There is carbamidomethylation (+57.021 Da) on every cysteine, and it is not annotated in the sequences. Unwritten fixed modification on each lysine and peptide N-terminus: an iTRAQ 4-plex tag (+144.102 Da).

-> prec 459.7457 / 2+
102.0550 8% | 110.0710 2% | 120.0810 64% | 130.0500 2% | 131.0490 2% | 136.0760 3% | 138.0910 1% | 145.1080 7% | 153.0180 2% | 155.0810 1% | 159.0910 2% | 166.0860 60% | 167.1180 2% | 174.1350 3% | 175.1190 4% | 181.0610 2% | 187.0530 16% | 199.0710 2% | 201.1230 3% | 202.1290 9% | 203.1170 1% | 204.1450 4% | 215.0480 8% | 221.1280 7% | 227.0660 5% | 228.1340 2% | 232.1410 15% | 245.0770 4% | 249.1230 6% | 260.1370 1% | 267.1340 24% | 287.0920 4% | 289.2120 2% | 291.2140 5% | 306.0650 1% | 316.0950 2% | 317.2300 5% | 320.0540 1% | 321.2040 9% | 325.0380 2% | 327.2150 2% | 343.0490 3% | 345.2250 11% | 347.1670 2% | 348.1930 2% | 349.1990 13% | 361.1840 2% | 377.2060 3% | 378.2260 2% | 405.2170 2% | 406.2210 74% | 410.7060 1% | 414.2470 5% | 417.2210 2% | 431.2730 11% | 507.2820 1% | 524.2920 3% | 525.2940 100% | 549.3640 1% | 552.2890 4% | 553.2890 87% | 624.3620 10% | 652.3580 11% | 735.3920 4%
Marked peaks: 120.0810 (F immonium), 145.1080 (whole tag), 166.0860 (y(1)), 174.1350 (a(1)), 201.1230 (int(VT)), 202.1290 (b(1)), 249.1230 (y(2)-H2O), 267.1340 (y(2)), 321.2040 (a(2)), 348.1930 (y(3)-H2O), 349.1990 (b(2)), 378.2260 (a(3)), 406.2210 (b(3)), 525.2940 (a(4)), 553.2890 (b(4)), 624.3620 (a(5)), 652.3580 (b(5)), 735.3920 (b(6)-H2O)
Best match: GFGFVTF (98%)
Modifications: only the fixed ones | Formula: C44[13C]3H63N8[15N]O10 | Calculated mass: 917.4769 Da | Cleavages seen: 6 of 6 | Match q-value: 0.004 | Observed mass: 917.477 Da

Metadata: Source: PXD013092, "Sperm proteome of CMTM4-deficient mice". The sample is from Mus musculus. Recorded for this sample: material: sperm; itraq mix: Cmtm4 knockout and wild type. Protease used: trypsin. Instrument used: Q Exactive.